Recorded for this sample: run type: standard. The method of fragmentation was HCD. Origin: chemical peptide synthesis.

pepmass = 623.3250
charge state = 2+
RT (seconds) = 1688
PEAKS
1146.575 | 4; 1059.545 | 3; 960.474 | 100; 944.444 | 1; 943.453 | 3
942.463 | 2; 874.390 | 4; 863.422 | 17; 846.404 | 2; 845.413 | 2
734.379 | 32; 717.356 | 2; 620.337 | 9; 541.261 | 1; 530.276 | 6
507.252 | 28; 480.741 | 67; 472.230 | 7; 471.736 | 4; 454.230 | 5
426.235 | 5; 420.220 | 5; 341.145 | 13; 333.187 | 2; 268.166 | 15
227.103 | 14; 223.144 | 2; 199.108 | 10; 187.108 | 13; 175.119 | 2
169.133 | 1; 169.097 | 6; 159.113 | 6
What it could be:
1. VSVPENISSGTR - 0.99
Modified residues: none; Molecular formula: C51H88N16O20; Error: -0.5 ppm; Share of listed intensity explained: 96%; Bonds covered: 10 of 11; Observed mass: 1244.635 Da
Ion assignments:
- a2, 159.113
- b2-H2O, 169.097
- y1, 175.119
- b2, 187.108
- int(PE-CO), 199.108
- int(PE), 227.103
- b3-H2O, 268.166
- y3, 333.187
- int(PEN), 341.145
- y4, 420.220
- int(PENI), 454.230
- y9-H2O(2+), 471.736
- y9-NH3(2+), 472.230
- y9(2+), 480.741
- y5, 507.252
- y10(2+), 530.276
- int(PENIS), 541.261
- y6, 620.337
- y7-NH3, 717.356
- y7, 734.379
- y8-H2O, 845.413
- y8, 863.422
- y9-H2O, 942.463
- y9-NH3, 943.453
- y9, 960.474
- y10, 1059.545
- y11, 1146.575